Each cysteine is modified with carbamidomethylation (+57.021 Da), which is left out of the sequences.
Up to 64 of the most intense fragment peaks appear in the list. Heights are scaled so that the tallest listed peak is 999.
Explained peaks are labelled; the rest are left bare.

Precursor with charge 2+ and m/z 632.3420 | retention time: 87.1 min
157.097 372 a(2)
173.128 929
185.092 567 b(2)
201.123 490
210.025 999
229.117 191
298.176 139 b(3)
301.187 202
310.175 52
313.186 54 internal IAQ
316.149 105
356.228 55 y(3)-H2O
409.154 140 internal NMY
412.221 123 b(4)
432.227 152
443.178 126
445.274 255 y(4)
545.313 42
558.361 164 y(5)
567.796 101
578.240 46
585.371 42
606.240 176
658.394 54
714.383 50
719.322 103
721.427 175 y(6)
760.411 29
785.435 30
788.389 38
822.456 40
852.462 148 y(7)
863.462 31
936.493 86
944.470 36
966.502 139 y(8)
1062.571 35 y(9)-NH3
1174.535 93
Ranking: {"[Acetyl]-AALNMYIAQVK": "90%"}
Mods: acetylation on the N-terminus; Backbone bonds with an ion: 6 of 10; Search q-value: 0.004; Precursor neutral mass: 1262.669 Da

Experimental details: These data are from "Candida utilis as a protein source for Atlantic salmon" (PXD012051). Sample source (organism): Salmo salar. Recorded for this sample: material: blood plasma. Protease used: trypsin. Which instrument? Q Exactive.